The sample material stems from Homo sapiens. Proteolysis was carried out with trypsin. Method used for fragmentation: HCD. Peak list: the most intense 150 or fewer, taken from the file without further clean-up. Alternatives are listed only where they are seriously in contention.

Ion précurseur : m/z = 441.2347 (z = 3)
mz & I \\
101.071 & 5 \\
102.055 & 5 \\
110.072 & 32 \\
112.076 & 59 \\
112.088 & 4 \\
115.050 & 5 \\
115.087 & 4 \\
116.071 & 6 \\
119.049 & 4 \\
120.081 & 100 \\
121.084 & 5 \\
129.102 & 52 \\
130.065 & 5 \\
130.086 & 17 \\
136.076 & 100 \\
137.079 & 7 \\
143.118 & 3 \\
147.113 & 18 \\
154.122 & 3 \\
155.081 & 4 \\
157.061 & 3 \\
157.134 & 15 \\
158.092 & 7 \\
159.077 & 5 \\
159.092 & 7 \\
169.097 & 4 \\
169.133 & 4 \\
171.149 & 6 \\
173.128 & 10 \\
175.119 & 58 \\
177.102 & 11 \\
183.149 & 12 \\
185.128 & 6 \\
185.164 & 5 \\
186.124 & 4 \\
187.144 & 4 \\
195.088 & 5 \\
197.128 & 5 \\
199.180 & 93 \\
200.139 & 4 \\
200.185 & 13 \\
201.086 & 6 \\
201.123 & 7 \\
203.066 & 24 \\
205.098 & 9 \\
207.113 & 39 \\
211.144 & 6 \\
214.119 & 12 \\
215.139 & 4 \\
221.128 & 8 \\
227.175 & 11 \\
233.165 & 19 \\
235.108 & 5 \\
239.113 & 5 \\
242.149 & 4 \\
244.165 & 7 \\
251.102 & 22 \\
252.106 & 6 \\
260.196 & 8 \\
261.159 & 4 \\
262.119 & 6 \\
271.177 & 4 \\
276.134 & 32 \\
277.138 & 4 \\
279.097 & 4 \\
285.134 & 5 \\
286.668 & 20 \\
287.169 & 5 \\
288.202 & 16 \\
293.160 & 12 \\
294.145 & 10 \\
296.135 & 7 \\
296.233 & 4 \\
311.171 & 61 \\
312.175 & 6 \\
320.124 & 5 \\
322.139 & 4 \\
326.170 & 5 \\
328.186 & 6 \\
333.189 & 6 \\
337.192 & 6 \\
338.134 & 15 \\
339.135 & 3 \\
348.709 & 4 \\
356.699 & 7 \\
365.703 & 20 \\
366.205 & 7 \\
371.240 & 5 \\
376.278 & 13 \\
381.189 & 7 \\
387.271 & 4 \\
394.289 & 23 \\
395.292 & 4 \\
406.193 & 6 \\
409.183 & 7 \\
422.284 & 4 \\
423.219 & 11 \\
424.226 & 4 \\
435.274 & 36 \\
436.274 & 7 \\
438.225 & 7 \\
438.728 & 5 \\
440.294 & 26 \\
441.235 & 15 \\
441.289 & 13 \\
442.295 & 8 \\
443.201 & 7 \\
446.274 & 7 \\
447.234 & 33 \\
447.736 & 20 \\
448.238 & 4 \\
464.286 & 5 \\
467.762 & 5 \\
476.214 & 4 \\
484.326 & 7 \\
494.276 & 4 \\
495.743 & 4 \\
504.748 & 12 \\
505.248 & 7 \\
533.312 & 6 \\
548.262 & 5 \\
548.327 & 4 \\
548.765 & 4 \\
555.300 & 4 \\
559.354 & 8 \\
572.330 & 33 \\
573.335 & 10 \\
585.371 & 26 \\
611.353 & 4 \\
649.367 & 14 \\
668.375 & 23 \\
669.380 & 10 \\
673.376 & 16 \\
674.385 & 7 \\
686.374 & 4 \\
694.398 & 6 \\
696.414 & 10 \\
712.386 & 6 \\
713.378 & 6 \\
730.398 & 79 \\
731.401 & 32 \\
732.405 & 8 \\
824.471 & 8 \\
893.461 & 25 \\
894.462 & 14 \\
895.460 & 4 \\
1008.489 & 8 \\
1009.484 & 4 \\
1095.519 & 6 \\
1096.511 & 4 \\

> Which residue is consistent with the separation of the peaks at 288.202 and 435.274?
The peaks are 147.072 apart, matching phenylalanine (F) with residue mass 147.068.

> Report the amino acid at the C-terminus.
That is arginine (R).

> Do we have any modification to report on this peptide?
Yes. Present: deamidation on N4.

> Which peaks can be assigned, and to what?
175.119 y1 +R; 288.202 y2 +I; 435.274 y3 +F; 572.330 y4 +H; 286.668 y4^2; 673.376 y5 +T; 337.192 y5^2; 730.398 y6 +G; 365.703 y6^2; 893.461 y7 +Y; 447.234 y7^2; 1008.489 y8 +N[Deamidated]; 504.748 y8^2; 1095.519 y9 +S; 548.262 y9^2; 227.175 b2 +LI; 158.092 y1-NH3; 271.177 y2-NH3; 555.300 y4-NH3; 328.186 y5-H2O^2; 712.386 y6-H2O; 713.378 y6-NH3; 356.699 y6-H2O^2; 438.225 y7-H2O^2; 495.743 y8-H2O^2; 199.180 a2; 441.235 precursor^3; 159.077 internal GT; 173.128 internal IS-CO; 201.123 internal IS; 203.066 internal SN[Deamidated]; 233.165 internal FI-CO; 239.113 internal TH; 251.102 internal N[Deamidated]Y-CO; 261.159 internal FI; 279.097 internal N[Deamidated]Y; 285.134 internal HF; 296.135 internal GTH; 322.139 internal YGT; 443.201 internal GTHF; 110.072 immonium H; 112.088 immonium R-NH3; 120.081 immonium F; 136.076 immonium Y; 121.084 immonium F M+1; 137.079 immonium Y M+1; 200.185 a2 M+1; 252.106 internal N[Deamidated]Y-CO M+1; 287.169 y4^2 M+1; 366.205 y6^2 M+1; 436.274 y3 M+1; 438.728 y7-H2O^2 M+1; 447.736 y7^2 M+1; 448.238 y7^2 M+2; 505.248 y8^2 M+1; 548.765 y9^2 M+1; 573.335 y4 M+1; 674.385 y5 M+1; 731.401 y6 M+1; 732.405 y6 M+2; 894.462 y7 M+1; 895.460 y7 M+2; 1009.484 y8 M+1

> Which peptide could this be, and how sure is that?
LISN[Deamidated]YGTHFIR (99%)

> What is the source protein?
Perforin-1 (PRF1, P14222), residues 215 to 225.

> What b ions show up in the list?
b2.